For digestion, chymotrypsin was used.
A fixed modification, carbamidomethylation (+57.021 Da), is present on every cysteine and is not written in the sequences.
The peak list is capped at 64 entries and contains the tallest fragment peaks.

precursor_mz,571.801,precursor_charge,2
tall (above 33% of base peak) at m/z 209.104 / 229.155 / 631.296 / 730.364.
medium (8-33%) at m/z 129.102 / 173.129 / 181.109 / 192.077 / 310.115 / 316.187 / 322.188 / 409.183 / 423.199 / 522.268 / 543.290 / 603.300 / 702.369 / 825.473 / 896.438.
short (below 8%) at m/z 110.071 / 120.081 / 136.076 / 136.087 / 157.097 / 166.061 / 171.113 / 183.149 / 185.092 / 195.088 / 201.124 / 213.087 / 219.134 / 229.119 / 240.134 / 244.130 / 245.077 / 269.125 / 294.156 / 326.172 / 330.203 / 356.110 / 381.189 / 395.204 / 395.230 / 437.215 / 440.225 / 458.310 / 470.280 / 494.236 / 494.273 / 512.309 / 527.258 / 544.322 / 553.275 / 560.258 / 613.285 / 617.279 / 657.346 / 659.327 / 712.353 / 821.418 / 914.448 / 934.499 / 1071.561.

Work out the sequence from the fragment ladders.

With m/z 571.801 and charge 2+, the precursor has a neutral mass of 1141.587 Da.

y series | from C-terminus | start H2O + H+ (19.018):
y2 229.155: +210.137 = a gap that fits L/I + P (order open)
y3 316.187: +87.032 = S
y5 512.309: +196.122 = a gap that fits P + V (order open)
y ion 821.418: +309.109 = a gap (residues unknown)
y ion 934.499: +113.081 = L/I
y ion 1071.561: +137.062 = H
Between the last y ion and the whole peptide (MH+): 71.03 = A

b ions: N-terminus first, starting mass one proton (1.007):
b2 209.104: +208.097 = a gap that fits A + H (order open)
b3 322.188: +113.084 = L/I
b4 437.215: +115.027 = D
b5 494.236: +57.021 = G
b6 631.296: +137.060 = H
b7 730.364: +99.068 = V
b9 914.448: +184.084 = a gap that fits P + S (order open)
MH+ minus water minus the last b ion: 210.14 = a gap that fits L/I + P (order open)

b 730.364 plus y 316.187 differs from the neutral mass plus two protons by 97.05 = P

So far the sequence reads AHLDGHVPS[210.137], with masses in place of the unread parts. L is written for L/I.

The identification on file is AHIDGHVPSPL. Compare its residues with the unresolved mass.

The gap of 210.137 is PL, calculated 210.137.
Total: 1141.588 Da calculated, 1141.587 Da from the precursor.

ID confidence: 99%
Peak identities: 229.155 y2, 316.187 y3, 512.309 y5, 821.418 y8, 934.499 y9, 1071.561 y10, 209.104 b2, 322.188 b3, 437.215 b4, 494.236 b5, 631.296 b6, 730.364 b7, 914.448 b9, 395.230 y4-H2O, 613.285 b6-H2O, 712.353 b7-H2O, 896.438 b9-H2O, 181.109 a2, 603.300 a6, 702.369 a7, 157.097 internal PS-CO, 185.092 internal PS, 195.088 internal GH, 201.124 internal ID-CO, 229.119 internal ID, 294.156 internal GHV, 310.115 internal DGH, 409.183 internal DGHV, 423.199 internal HIDG, 110.071 Imm-H